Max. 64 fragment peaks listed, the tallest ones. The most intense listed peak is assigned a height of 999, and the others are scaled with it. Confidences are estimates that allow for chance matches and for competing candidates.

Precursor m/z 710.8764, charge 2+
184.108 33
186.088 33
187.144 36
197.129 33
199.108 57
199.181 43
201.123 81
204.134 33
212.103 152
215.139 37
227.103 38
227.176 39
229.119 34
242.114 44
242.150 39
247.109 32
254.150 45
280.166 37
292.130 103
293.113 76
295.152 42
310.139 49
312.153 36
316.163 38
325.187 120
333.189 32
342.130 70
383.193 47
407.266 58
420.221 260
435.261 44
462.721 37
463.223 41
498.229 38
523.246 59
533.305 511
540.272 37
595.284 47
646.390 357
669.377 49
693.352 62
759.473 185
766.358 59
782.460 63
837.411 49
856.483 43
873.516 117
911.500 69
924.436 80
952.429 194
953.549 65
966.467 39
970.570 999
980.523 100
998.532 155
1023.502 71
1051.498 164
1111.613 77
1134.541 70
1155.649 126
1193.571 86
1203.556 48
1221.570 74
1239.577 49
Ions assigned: {"y2": 310.14, "b6": 669.38, "b7": 782.46, "b8": 911.50, "b9": 998.53, "b10": 1111.61, "y2-H2O": 292.13, "y2-NH3": 293.11, "b9-H2O": 980.52}
Assignment: SGWKPILESLQY
P(correct): 85%
Runners-up: nothing close
Calculated monoisotopic mass: 1419.7398 Da; Explained intensity: 12%; Bonds covered: 5 of 11; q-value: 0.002; Observed mass: 1419.738 Da; Peptide ends: one end was not made by the enzyme; Residues whose order the peaks leave open: S1-I6, Q11-Y12

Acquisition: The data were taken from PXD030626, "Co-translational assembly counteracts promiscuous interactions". Sample source (organism): Saccharomyces cerevisiae. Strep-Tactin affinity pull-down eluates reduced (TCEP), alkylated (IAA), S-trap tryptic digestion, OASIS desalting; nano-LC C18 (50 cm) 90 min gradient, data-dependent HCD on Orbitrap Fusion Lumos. The sample: material: affinity pull-down eluate. The protease used was trypsin. The mass spectrometer used for acquisition was Orbitrap Fusion Lumos. Multiply charged fragments may be listed at their singly charged m/z, since the data were charge-deconvoluted.